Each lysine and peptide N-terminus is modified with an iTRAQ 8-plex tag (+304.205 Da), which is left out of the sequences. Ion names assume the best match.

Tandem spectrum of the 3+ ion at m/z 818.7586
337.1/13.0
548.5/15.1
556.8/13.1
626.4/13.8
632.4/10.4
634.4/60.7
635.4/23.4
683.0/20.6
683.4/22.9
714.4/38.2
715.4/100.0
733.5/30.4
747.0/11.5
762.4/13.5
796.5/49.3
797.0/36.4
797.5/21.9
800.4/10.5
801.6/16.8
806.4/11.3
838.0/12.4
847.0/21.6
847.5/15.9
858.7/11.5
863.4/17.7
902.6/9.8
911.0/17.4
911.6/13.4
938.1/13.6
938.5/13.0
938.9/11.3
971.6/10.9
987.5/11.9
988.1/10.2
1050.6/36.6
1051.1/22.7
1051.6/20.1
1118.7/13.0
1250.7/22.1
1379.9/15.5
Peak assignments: 337.1 y3, 634.4 y6, 762.4 y7, 863.4 y8, 1050.6 b7, 626.4 b9 2+, 683.0 b10 2+, 747.0 b11 2+, 796.5 b12 2+, 847.0 b13 2+, 911.0 b14 2+, 838.0 b13-H2O 2+, 635.4 y6 isotope
Proposed peptide: LLDFGSLSNLQVTQPTVGM[Oxidation]N
Estimated confidence: strong, 90%
Other contenders: nothing close
Modified residues: oxidation on M19; Elemental formula: C100[13C]7H176N27[15N]O35S; Precursor error: -9.7 ppm; Cleavages seen: 8 of 19; Neutral mass: 2453.254 Da

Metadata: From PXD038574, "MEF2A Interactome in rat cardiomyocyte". Sampled organism(s): Rattus norvegicus. Sample conditions: strain: Sprague Dawley; material: primary neonatal cardiomyocytes; treatment: anti-Flag immunoprecipitation; medium: DMEM/F12 with 10% fetal bovine serum; mixed conditions: 3 Flag-MEF2A transfected and 3 non-transfected control IPs. The sample was digested using trypsin. Spectra from Orbitrap Fusion, fragmentation method CID. Fragment masses are of low resolution, good to about 0.5 m/z.